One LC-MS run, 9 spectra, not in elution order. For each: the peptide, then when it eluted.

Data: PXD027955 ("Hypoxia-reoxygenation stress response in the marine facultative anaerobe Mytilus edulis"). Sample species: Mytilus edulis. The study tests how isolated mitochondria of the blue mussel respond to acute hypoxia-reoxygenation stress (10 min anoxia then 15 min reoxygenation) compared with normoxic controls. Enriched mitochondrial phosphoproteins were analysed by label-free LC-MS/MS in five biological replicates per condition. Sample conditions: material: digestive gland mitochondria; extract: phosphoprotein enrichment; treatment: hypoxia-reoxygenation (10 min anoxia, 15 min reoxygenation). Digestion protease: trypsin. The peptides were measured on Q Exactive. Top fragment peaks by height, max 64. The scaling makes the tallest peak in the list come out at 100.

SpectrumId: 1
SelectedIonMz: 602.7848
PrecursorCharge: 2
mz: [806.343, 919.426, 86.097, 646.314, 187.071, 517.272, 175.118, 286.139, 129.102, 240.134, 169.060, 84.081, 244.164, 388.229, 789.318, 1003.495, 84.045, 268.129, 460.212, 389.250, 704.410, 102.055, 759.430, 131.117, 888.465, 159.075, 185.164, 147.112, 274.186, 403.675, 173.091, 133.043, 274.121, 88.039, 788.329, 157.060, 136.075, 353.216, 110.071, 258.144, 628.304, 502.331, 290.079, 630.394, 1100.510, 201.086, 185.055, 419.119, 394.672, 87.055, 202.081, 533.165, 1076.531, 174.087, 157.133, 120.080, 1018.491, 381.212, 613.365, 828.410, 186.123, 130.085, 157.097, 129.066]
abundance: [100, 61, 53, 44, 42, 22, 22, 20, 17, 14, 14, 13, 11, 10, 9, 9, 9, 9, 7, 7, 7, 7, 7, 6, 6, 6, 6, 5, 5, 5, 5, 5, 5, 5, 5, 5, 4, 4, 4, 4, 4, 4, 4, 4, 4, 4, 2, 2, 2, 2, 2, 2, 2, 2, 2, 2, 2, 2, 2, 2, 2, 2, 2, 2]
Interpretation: EGVLC(+57.02)EENVR
Posterior probability: 0.99
Assigned peaks: 84.045: Imm-E-H2O, 86.097: Imm-L/I, 87.055: Imm-N, 102.055: a1, 129.102: int(GV-CO), 133.043: Imm-C(cam), 157.097: int(GV), 159.075: a2, 169.060: b2-H2O, 175.118: y1, 187.071: b2, 258.144: a3, 268.129: b3-H2O, 274.121: int(LC(+57.02)), 274.186: y2, 286.139: b3, 290.079: int(C(+57.02)E), 381.212: b4-H2O, 388.229: y3, 394.672: y6-H2O++, 403.675: y6++, 419.119: int(C(+57.02)EE), 460.212: y7++, 517.272: y4, 533.165: int(C(+57.02)EEN), 628.304: y5-H2O, 646.314: y5, 788.329: y6-H2O, 789.318: y6-NH3, 806.343: y6, 919.426: y7, 1018.491: y8
tR = 50.5 min

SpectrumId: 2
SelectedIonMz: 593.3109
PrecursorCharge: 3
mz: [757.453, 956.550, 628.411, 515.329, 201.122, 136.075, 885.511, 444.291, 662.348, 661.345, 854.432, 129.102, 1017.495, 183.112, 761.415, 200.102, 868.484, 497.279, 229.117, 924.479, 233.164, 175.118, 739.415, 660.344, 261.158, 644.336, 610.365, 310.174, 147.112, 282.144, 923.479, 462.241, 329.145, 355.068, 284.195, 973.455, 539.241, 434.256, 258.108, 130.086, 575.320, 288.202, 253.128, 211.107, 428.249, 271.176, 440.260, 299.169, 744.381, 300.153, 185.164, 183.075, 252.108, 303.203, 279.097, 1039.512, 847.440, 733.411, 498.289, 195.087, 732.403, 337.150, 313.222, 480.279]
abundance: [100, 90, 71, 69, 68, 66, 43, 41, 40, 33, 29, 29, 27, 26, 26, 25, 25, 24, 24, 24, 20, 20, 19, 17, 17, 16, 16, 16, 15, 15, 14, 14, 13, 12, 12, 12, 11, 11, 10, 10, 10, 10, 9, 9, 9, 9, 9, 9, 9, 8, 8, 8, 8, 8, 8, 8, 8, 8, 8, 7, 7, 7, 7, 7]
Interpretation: KAIDFSVYDEIGHGVK
Posterior probability: 0.99
Assigned peaks: 129.102: y1-H2O, 130.086: y1-NH3, 136.075: Imm-Y, 147.112: y1, 183.112: b2-NH3, 252.108: int(GHG), 303.203: y3, 313.222: b3, 428.249: b4, 440.260: y4, 497.279: y5, 575.320: b5, 610.365: y6, 644.336: b6-H2O, 662.348: b6, 761.415: b7, 854.432: y8, 924.479: b8, 1017.495: y9, 1039.512: b9
Looks chimeric with: EVAQELAGVIR, charge 2, m/z 592.84; its peaks: 175.118: y1, 229.117: b2, 288.202: y2, 300.153: b3, 444.291: y4, 515.329: y5, 628.411: y6, 757.453: y7, 885.511: y8, 956.550: y9
tR = 84.2 min

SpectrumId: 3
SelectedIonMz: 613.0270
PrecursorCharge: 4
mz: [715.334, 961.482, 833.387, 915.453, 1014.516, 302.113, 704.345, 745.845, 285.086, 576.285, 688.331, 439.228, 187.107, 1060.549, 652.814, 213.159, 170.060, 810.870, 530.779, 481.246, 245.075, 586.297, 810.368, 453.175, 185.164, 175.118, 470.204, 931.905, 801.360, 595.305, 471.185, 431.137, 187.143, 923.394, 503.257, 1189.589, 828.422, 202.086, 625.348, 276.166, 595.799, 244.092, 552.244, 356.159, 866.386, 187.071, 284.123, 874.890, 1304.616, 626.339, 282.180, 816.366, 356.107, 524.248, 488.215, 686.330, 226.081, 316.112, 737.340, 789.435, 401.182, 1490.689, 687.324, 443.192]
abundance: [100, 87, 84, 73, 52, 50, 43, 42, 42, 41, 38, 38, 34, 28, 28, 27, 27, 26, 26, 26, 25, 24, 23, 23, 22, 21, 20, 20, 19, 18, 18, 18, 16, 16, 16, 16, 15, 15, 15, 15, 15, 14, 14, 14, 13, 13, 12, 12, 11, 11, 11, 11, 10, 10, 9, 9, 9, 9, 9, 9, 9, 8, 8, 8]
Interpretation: WDVSVNEEDADEVKEQHYTR
Posterior probability: 0.99
Assigned peaks: 175.118: y1, 187.071: int(DA), 187.107: int(VS), 226.081: int(NE-H2O), 244.092: int(NE), 245.075: int(ED), 276.166: y2, 302.113: b2, 316.112: int(EDA), 401.182: b3, 431.137: int(EDAD), 439.228: y3, 470.204: b4-H2O, 481.246: y7++, 488.215: b4, 530.779: y8++, 576.285: y4, 586.297: y9-H2O++, 595.305: y9++, 652.814: y10++, 686.330: y5-H2O, 687.324: y5-NH3, 688.331: y11++, 704.345: y5, 737.340: y12-NH3++, 745.845: y12++, 801.360: y13-H2O++, 810.368: y13++, 810.870: y13++ isotope, 816.366: y6-NH3, 833.387: y6, 866.386: y14-NH3++, 874.890: y14++, 923.394: y15-NH3++, 931.905: y15++, 961.482: y7, 1060.549: y8, 1189.589: y9, 1304.616: y10, 1490.689: y12
tR = 73.0 min

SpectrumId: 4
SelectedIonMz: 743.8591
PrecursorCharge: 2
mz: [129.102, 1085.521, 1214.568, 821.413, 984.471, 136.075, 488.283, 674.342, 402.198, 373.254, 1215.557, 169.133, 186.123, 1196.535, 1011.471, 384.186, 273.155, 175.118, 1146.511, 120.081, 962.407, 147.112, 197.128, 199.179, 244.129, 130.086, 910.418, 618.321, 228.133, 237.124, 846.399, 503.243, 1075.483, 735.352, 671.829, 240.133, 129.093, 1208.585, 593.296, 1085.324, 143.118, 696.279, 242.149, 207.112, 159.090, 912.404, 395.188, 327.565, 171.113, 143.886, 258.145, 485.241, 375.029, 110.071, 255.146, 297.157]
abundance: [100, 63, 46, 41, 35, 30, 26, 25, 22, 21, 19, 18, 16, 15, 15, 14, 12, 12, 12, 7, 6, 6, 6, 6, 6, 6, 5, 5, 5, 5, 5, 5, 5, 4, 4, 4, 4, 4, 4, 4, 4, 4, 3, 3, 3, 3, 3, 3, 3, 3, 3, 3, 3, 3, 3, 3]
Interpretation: SGKETYFADDVVR
Posterior probability: 0.99
Assigned peaks: 120.081: Imm-F, 136.075: Imm-Y, 175.118: y1, 186.123: int(GK), 240.133: int(KE-H2O), 255.146: b3-H2O, 258.145: int(KE), 273.155: b3, 373.254: y3, 384.186: b4-H2O, 402.198: b4, 485.241: b5-H2O, 488.283: y4, 503.243: b5, 671.829: y11++, 674.342: y6, 735.352: parent-NH3++, 821.413: y7, 984.471: y8, 1085.521: y9, 1214.568: y10
tR = 59.4 min

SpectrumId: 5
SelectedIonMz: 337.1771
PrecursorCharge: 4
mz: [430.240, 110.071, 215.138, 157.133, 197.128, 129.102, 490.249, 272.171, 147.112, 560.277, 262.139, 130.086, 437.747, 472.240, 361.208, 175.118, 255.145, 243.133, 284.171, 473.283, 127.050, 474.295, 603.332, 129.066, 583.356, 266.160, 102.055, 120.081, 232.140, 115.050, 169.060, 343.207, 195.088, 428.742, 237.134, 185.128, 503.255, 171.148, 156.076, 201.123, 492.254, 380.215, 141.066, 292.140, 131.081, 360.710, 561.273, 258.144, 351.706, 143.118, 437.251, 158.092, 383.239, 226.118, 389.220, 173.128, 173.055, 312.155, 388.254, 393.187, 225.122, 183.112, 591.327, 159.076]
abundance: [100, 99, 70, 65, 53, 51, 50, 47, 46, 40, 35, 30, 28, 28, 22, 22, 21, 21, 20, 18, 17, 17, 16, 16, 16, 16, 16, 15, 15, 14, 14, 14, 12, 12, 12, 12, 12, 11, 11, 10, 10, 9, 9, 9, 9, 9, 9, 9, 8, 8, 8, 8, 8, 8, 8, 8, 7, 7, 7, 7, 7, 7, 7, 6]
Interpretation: LEGGDPGHTVVHK
Posterior probability: 0.99
Assigned peaks: 102.055: Imm-E, 110.071: Imm-H, 129.102: y1-H2O, 130.086: y1-NH3, 147.112: y1, 215.138: a2, 225.122: b2-H2O, 243.133: b2, 266.160: y2-H2O, 284.171: y2, 292.140: int(PGH), 351.706: y6-H2O++, 360.710: y6++, 380.215: y7-H2O++, 383.239: y3, 389.220: y7++, 393.187: int(PGHT), 428.742: y8-H2O++, 437.251: int(HTVV), 437.747: y8++, 492.254: int(PGHTV), 583.356: y5, 591.327: int(PGHTVV)
tR = 19.3 min

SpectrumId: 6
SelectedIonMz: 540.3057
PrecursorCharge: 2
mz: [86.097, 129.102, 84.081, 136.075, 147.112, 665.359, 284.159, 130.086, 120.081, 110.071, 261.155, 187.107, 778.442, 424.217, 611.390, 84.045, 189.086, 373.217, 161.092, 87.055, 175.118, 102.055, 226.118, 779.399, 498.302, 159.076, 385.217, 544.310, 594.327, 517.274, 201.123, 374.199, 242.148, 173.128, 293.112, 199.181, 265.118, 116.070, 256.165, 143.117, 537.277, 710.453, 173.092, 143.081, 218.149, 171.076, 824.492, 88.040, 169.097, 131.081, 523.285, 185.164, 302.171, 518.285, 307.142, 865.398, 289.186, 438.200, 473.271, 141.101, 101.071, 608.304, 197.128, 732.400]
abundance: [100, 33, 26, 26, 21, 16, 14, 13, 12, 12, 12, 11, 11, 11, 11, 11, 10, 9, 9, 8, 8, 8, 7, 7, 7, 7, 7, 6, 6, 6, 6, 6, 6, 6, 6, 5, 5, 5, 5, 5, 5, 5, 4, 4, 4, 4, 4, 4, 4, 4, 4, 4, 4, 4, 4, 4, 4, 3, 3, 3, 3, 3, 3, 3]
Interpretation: TSIIAAVYNK
Posterior probability: 0.99
Assigned peaks: 84.081: Imm-K-NH3, 86.097: Imm-L/I, 87.055: Imm-N, 129.102: y1-H2O, 130.086: y1-NH3, 136.075: Imm-Y, 143.081: int(AA), 147.112: y1, 161.092: a2, 171.076: b2-H2O, 173.128: int(SI-CO), 189.086: b2, 201.123: int(SI), 242.148: int(AAV), 256.165: int(IAA), 261.155: y2, 284.159: b3-H2O, 302.171: b3, 424.217: y3, 523.285: y4, 594.327: y5, 665.359: y6, 778.442: y7
tR = 69.8 min

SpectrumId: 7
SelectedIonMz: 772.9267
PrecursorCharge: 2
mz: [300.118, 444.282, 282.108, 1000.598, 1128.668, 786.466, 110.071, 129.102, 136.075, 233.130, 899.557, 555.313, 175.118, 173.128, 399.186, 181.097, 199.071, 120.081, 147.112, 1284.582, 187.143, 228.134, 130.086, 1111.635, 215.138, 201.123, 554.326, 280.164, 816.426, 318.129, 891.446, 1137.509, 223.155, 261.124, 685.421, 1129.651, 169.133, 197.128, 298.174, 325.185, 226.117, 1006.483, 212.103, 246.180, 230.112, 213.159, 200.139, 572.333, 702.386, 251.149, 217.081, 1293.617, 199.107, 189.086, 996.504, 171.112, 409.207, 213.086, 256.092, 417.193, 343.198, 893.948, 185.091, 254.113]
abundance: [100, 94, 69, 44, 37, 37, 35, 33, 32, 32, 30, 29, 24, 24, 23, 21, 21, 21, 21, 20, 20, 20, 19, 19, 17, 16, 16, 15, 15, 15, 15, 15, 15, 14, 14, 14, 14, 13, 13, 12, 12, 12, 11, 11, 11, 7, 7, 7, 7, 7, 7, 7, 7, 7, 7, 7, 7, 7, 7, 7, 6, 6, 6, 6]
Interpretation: DTTVQTLTLQPTVK
Posterior probability: 0.99
Assigned peaks: 129.102: y1-H2O, 130.086: y1-NH3, 147.112: y1, 171.112: int(PT-CO), 173.128: int(TV-CO), 181.097: int(PT-H2O), 187.143: int(TL-CO), 189.086: a2, 197.128: int(TL-H2O), 199.071: b2-H2O, 199.107: int(PT), 200.139: int(VQ-CO), 201.123: int(TV), 212.103: int(QT-H2O), 215.138: int(TL), 217.081: b2, 226.117: int(QP), 228.134: int(VQ), 230.112: int(QT), 246.180: y2, 280.164: int(PTV-H2O), 298.174: int(PTV), 300.118: b3-H2O, 318.129: b3, 325.185: int(QTL-H2O), 343.198: int(QTL), 399.186: b4-H2O, 417.193: b4, 444.282: y4, 554.326: y5-H2O, 555.313: y5-NH3, 572.333: y5, 685.421: y6, 786.466: y7, 899.557: y8, 1000.598: y9, 1111.635: y10-NH3, 1128.668: y10
tR = 82.8 min

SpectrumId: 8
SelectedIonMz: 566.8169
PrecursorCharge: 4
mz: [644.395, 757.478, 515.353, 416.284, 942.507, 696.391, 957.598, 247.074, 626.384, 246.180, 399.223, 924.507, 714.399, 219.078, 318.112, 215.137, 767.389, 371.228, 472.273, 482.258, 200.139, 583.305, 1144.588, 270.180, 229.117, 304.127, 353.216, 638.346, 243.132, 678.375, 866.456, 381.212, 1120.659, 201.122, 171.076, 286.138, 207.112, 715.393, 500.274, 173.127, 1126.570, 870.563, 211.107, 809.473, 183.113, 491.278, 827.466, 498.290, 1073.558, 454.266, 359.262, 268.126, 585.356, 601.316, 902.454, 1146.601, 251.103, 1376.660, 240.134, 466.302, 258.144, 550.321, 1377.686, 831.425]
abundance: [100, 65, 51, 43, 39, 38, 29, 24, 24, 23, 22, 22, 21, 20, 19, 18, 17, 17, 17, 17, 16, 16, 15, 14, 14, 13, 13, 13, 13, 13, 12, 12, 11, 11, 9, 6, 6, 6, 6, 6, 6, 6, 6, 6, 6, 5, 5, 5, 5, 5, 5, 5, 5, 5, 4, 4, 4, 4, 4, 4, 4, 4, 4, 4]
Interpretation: EIKETLIDMAYSLIEVGLVK
Posterior probability: 0.99
Assigned peaks: 173.127: int(SL-CO), 183.113: int(SL-H2O), 201.122: int(SL), 215.137: a2, 219.078: int(DM-CO), 229.117: int(ID), 240.134: int(KE-H2O), 243.132: b2, 246.180: y2, 247.074: int(DM), 251.103: int(YS), 258.144: int(KE), 268.126: int(EVG-H2O), 270.180: int(VGL), 286.138: int(EVG), 318.112: int(DMA), 353.216: b3-H2O, 359.262: y3, 371.228: b3, 399.223: int(IEVG), 416.284: y4, 472.273: a4, 482.258: b4-H2O, 500.274: b4, 515.353: y5, 583.305: b5-H2O, 601.316: b5, 626.384: y6-H2O, 644.395: y6, 696.391: b6-H2O, 714.399: b6, 757.478: y7, 809.473: b7-H2O, 870.563: y8, 924.507: b8-H2O, 942.507: b8, 957.598: y9, 1073.558: b9, 1120.659: y10, 1126.570: b10-H2O, 1144.588: b10, 1376.660: b12-H2O
tR = 155.0 min

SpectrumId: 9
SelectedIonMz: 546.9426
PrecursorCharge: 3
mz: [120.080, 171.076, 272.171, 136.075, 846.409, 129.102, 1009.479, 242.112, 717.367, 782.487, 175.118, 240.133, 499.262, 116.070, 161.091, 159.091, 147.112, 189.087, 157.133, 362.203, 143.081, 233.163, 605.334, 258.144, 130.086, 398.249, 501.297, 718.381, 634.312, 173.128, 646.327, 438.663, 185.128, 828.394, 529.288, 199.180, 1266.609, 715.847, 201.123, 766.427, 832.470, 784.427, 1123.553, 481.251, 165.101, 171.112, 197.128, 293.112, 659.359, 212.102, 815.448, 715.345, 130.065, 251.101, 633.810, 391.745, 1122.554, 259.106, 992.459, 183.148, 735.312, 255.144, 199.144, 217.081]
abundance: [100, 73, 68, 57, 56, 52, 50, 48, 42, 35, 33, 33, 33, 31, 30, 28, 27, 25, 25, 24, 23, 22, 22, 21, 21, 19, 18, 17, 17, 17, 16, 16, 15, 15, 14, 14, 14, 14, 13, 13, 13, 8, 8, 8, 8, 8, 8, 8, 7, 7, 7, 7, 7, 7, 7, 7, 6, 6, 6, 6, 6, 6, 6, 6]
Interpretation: STALGSLYEAFHSQK
Posterior probability: 0.99
Assigned peaks: 120.080: Imm-F, 129.102: y1-H2O, 130.086: y1-NH3, 136.075: Imm-Y, 147.112: y1, 157.133: int(AL-CO), 161.091: a2, 171.076: b2-H2O, 171.112: int(LG), 173.128: int(SL-CO), 185.128: int(AL), 189.087: b2, 201.123: int(SL), 242.112: b3-H2O, 258.144: y2-NH3, 293.112: int(YE), 362.203: y3, 481.251: y4-H2O, 499.262: y4, 633.810: y11++, 646.327: y5, 717.367: y6, 828.394: y7-H2O, 846.409: y7, 1009.479: y8, 1122.554: y9, 1123.553: y9 isotope, 1266.609: y11
tR = 94.6 min